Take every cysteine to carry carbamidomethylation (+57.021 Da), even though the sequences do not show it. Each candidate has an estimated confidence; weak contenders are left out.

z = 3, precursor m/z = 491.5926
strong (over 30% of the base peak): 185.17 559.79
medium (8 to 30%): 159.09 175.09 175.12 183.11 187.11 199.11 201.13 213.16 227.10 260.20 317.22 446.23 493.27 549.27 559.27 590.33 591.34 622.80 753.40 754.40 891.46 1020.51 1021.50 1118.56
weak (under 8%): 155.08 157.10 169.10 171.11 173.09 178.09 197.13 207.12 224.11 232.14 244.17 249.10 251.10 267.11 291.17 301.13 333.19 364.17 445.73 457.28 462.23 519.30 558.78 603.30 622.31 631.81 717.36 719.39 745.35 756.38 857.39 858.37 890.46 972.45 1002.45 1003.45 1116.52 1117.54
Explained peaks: 260.20 (y2), 317.22 (y3), 519.30 (y4), 590.33 (y5), 753.40 (y6), 890.46 (y7), 445.73 (y7^2), 558.78 (y9^2), 213.16 (b2), 185.17 (a2), 364.17 (internal PEH), 159.09 (Imm-W)
Assignment: VIGSPEHYAW(ox)GIK - 0.90
Chemical formula: C69H101N17O19 | Calculated mass: 1471.7460 Da | Precursor error: +6.8 ppm | Explained intensity: 32% | Bond coverage: 8 of 12 | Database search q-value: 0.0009 | Observed mass: 1471.756 Da | Order not shown by the fragments: V1-I2, G3-S4, P5-E6, I12-K13

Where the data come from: In terms of species, the sample is from Bombyx mori. Conditions of this sample: material: whole animal; time: egg, freshly laid (white); stage: egg. Digestion: trypsin. For these measurements the instrument was Orbitrap Exploris 480 and fragmentation was done by HCD.